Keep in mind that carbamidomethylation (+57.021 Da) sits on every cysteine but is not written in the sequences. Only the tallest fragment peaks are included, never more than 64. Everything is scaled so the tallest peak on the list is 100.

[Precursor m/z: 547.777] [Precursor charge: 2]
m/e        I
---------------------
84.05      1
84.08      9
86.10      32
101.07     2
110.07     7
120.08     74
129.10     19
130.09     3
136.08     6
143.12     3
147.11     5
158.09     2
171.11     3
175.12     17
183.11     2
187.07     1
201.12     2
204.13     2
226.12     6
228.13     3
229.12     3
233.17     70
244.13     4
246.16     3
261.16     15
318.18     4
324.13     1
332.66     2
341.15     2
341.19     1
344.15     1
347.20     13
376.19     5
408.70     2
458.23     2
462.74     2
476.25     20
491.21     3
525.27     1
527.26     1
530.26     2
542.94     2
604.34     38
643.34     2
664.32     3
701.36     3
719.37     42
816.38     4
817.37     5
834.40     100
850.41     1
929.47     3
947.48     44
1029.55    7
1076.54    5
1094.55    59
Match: FLDDKETAR (prob. 99%)
Calculated monoisotopic mass: 1093.5404 Da
Intensity explained: 85%
Cleavages seen: 8 of 8
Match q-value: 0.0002
Protein match: Isotrichodermin C-15 hydroxylase (SMACR_01399, A0A8S8ZSR9)
Location: 426-434
Taxon: Sordaria macrospora
Neutral mass: 1093.539 Da
Marked peaks: 175.12 is y1+ | 246.16 is y2+ | 347.20 is y3+ | 476.25 is y4+ | 604.34 is y5+ | 719.37 is y6+ | 834.40 is y7+ | 947.48 is y8+ | 261.16 is b2+ | 376.19 is b3+ | 491.21 is b4+ | 158.09 is y1-NH3+ | 458.23 is y4-H2O+ | 701.36 is y6-H2O+ | 816.38 is y7-H2O+ | 817.37 is y7-NH3+ | 408.70 is y7-H2O++ | 929.47 is y8-H2O+ | 233.17 is a2+ | 1094.55 is precursor+ | 201.12 is int LD-CO | 229.12 is int LD | 244.13 is int DK | 344.15 is int LDD | 84.05 is immonium E-H2O | 84.08 is immonium K-NH3 | 86.10 is immonium L/I | 120.08 is immonium F

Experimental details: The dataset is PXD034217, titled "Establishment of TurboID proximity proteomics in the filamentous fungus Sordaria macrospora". Taxonomy: Sordaria macrospora. Recorded for this sample: material: mycelium; medium: Sordaria Westergaard's medium with 50 nM biotin and 40 mg/L arginine; time: 4 days growth; treatment: biotin boost 10 µM, 30 min; extract: biotin affinity purification (Strep-Tactin). Protein digestion was performed with trypsin. The experiment used Q Exactive HF as its mass spectrometer. Fragment peaks have been charge-reduced to 1+ wherever their charge could be determined.